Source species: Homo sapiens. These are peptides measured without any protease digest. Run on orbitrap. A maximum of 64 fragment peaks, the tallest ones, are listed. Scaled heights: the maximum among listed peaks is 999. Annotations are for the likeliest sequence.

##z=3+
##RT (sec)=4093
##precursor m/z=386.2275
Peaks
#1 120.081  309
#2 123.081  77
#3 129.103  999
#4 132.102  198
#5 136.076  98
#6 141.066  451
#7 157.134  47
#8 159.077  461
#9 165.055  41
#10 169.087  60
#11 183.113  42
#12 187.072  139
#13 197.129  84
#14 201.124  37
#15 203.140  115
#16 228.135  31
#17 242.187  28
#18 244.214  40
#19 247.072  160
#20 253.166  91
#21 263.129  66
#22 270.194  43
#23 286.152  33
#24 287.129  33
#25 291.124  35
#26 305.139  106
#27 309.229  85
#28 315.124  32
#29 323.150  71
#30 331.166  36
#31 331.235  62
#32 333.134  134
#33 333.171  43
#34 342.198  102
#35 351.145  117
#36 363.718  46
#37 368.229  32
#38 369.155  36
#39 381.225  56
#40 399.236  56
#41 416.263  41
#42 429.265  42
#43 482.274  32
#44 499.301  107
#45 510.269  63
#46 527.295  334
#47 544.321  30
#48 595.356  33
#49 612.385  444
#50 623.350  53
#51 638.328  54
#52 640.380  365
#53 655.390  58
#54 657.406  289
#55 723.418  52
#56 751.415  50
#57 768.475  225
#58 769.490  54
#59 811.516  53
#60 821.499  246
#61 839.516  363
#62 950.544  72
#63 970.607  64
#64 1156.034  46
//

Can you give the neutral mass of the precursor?
Subtract 1.00728 from the m/z and multiply the result by 3: 1155.661 Da.

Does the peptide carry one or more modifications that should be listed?
No, there is none to report.

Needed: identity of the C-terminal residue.
Leucine or isoleucine, symbol L/I.

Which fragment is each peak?
132.102 → y1
159.077 → a2
187.072 → b2
203.140 → y2
331.235 → y3
429.265 → y7(2+)
839.516 → y7-18
970.607 → y8

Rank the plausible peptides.
1. GELREQLKAL, probability 98%

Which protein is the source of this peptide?
Protein bicaudal D homolog 2 (BICD2, Q8TD16), residues 447 to 456.

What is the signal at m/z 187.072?
The annotation at m/z 187.072 is b2, which stands for the first 2 residues (GE), charge 1+.